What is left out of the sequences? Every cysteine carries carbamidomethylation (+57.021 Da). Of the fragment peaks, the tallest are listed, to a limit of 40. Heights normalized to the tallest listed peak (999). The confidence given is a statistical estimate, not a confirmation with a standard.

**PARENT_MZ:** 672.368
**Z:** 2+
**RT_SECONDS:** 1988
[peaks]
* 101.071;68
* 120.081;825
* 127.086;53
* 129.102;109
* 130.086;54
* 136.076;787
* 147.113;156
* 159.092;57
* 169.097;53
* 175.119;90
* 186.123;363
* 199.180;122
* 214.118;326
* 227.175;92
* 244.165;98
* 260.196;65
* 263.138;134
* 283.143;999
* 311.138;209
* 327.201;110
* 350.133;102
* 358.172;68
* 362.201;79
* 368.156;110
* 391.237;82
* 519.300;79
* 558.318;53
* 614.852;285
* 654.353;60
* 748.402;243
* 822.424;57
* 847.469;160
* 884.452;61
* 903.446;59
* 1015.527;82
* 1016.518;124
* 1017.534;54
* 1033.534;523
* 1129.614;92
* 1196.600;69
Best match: DRDVTELIAVGR [0.60]; else none of these [0.40]
Neutral mass: 1342.721 Da
Peak assignments: 175.119 y1 | 614.852 y11(2+)
Further peaks fit a co-eluting peptide: FYGEVTQQMLK, 2+, precursor 672.34. Ions: 147.113 y1 | 260.196 y2 | 311.138 b2 | 391.237 y3 | 519.300 y4 | 748.402 y6 | 847.469 y7 | 1033.534 y9 | 1196.600 y10

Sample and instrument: The analysed material came from Arabidopsis thaliana. Experimental condition: material: anthers; time: flower stage 12-15; genotype: QQS overexpression (35S:QQS-GFP); extract: anti-GFP immunoprecipitation. Digestion was done with trypsin. Peptides were fragmented with HCD and the spectra were recorded on LTQ.